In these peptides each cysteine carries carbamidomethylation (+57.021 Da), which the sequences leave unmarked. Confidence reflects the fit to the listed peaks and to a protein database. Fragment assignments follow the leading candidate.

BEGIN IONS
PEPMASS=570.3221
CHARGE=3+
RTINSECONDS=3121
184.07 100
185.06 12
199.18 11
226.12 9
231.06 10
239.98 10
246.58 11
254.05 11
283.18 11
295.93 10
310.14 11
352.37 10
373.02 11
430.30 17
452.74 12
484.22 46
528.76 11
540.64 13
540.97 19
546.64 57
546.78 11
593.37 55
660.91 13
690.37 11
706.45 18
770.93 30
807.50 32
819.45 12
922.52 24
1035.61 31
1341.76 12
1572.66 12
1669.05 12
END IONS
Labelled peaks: 430.30: y4, 593.37: y5, 706.45: y6, 807.50: y7, 922.52: y8, 1035.61: y9, 770.93: y13²⁺, 819.45: y14²⁺, 546.64: y14³⁺
Proposed peptide: APYDKVLDTLYGIIK (0.99)
Molecular formula: C81H129N17O23
Theoretical neutral mass: 1707.9447 Da
Precursor mass error: -0.1 ppm
Protein match: mRNA 3'-end-processing protein RNA14 (CTHT_0016880, G0S2D8)
Protein's organism: Chaetomium thermophilum
Observed mass: 1707.944 Da

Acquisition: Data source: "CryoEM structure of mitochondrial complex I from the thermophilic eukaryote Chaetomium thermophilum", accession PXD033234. This sample is of Thermochaetoides thermophila origin. Mitochondrial complex I was purified from the thermophilic fungus Chaetomium thermophilum for a cryo-EM structure study. A single proteomic run checks the protein composition of the purified complex. The sample: material: purified mitochondrial complex I. Proteins were subjected to digestion with trypsin. Tandem mass spectra were obtained on Orbitrap Fusion Lumos by means of HCD fragmentation.